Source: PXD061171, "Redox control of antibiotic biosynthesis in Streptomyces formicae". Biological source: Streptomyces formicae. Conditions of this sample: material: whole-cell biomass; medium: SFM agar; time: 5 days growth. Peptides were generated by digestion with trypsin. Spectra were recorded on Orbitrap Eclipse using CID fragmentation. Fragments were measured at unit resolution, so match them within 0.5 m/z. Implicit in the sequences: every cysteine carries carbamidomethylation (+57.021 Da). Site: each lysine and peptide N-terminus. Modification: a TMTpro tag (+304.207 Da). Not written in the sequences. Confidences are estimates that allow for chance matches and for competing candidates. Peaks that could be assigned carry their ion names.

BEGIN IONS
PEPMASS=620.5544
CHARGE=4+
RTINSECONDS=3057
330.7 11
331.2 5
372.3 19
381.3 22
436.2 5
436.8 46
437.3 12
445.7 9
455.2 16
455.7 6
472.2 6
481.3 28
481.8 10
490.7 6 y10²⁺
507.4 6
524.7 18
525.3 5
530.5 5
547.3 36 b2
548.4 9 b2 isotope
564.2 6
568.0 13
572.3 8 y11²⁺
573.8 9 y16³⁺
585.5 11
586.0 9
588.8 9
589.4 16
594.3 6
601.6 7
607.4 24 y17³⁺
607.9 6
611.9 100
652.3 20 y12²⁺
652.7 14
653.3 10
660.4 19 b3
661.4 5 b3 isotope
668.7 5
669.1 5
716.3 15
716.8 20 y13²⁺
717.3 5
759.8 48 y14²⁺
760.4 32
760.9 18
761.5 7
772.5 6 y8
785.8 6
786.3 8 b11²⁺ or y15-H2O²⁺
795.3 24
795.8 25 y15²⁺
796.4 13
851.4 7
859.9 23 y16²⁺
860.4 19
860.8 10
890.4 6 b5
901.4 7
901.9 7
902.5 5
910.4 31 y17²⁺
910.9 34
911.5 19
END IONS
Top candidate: NQLTEASQCYAHPTGPGSTR
Certainty: almost certain, 99%
Elemental formula: C97[13C]7H164N30[15N]2O36S; Precursor mass error: +0.1 ppm; Explained intensity: 31%; Bond coverage: 10 of 19; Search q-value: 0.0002; Protein: Choice-of-anchor A family protein (KY5_0764, A0A291Q2F1); Position in protein: 194-213; Protein's organism: Streptomyces formicae; Neutral mass: 2478.188 Da